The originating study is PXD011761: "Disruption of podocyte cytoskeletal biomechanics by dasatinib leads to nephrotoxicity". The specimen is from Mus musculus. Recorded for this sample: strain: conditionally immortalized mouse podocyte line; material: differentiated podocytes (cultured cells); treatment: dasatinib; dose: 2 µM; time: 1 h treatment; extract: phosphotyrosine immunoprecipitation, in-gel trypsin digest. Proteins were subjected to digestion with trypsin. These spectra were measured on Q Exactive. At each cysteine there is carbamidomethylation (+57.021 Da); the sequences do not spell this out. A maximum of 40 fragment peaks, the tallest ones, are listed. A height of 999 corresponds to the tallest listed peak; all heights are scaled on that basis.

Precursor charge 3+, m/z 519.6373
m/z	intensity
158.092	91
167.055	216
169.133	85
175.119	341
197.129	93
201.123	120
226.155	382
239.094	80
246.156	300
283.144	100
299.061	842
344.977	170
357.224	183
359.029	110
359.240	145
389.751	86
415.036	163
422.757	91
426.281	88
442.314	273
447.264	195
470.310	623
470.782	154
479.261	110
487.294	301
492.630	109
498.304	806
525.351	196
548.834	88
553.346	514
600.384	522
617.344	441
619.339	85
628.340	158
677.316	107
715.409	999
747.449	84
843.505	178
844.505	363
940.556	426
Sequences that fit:
1) RVTIM[Oxidation]PKDIQLAR	confident, 99%
Mods: oxidation on M5
Theoretical neutral mass: 1555.8868 Da
Precursor error: +2.1 ppm
Explained intensity: 66%
Bond coverage: 10 of 12
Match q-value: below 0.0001
Neutral mass: 1555.890 Da
Identified fragments: 175.119 -> y(1); 246.156 -> y(2); 359.240 -> y(3); 487.294 -> y(4); 600.384 -> y(5); 715.409 -> y(6); 843.505 -> y(7); 940.556 -> y(8); 470.782 -> y(8)++; 357.224 -> b(3); 470.310 -> b(4); 617.344 -> b(5); 479.261 -> b(8)++; 158.092 -> y(1)-NH3; 553.346 -> b(5)-CH4SO; 442.314 -> a(4); 498.304 -> parent-CH4SO+++; 201.123 -> internal-VT; 226.155 -> internal-PK